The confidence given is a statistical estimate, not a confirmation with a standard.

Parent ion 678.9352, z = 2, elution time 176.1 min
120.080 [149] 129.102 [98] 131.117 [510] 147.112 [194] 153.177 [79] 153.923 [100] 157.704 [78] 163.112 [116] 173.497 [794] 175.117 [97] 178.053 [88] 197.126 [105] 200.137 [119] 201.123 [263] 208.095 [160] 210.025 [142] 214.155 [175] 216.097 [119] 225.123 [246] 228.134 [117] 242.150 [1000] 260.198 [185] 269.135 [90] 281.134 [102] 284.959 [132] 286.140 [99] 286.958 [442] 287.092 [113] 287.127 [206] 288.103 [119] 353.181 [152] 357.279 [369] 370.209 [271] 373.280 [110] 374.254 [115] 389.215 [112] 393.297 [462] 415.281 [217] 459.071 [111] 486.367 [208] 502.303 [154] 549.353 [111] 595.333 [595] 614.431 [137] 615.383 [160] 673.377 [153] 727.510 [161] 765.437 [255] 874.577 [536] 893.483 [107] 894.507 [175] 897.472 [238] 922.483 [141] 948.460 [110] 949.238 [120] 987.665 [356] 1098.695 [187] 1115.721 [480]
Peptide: LQQLFIQLILK
Match probability: 99%
Mods: none
Chemical formula: C66H113N15O15
Theoretical neutral mass: 1355.8541 Da
Precursor error: +1.3 ppm
Bonds covered: 9 of 10
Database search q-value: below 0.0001
Protein: Unconventional myosin-Ig (Myo1g, Q5SUA5)
Order taken from the database: L1-Q2
Interpreted peaks: imm F at 120.08; y1-H2O at 129.10; y1 at 147.11; a2 at 214.16; b2-NH3 at 225.12; b2 at 242.15; y2 at 260.20; b3-NH3 at 353.18; b3 at 370.21; y3 at 373.28; y4 at 486.37; int QLFI at 502.30; y5 at 614.43; y6 at 727.51; y7 at 874.58; y8 at 987.67; y9-NH3 at 1098.70; y9 at 1115.72

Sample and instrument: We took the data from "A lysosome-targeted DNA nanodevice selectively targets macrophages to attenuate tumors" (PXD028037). Material from Mus musculus was analysed. Cleavage enzyme: trypsin. Run on Orbitrap Fusion Lumos, fragmented with HCD.